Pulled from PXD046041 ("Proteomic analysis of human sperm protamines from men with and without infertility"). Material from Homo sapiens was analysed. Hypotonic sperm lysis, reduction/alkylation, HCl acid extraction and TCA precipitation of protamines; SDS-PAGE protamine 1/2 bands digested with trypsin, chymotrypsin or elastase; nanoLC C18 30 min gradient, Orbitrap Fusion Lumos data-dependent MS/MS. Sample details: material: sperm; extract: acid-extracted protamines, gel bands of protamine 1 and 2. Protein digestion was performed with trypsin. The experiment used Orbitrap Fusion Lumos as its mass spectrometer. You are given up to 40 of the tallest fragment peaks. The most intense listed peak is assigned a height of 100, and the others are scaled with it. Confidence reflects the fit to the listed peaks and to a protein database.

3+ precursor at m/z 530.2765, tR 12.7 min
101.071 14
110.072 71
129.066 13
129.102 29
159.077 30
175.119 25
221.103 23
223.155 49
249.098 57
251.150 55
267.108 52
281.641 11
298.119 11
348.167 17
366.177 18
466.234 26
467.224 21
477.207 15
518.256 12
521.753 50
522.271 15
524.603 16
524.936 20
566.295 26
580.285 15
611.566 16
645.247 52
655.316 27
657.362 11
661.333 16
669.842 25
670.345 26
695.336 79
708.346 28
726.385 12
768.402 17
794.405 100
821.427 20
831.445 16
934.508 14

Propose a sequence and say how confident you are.
1. HLGGSQQLLHNKQE - 99%

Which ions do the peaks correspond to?
immonium Q at 101.071; immonium H at 110.072; a2+ at 223.155; b2+ at 251.150; b6-H2O++ at 281.641; y4+ at 518.256; parent-NH3+++ at 524.603; parent-NH3+++ isotope at 524.936; b6+ at 580.285; y5+ at 655.316; b12++ at 657.362; y12-NH3++ at 661.333; y12++ at 669.842; y12++ isotope at 670.345; b7+ at 708.346; y13++ at 726.385; y6+ at 768.402; b8+ at 821.427; b9+ at 934.508

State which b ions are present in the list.
b2, b6, b7, b8, b9 and b12.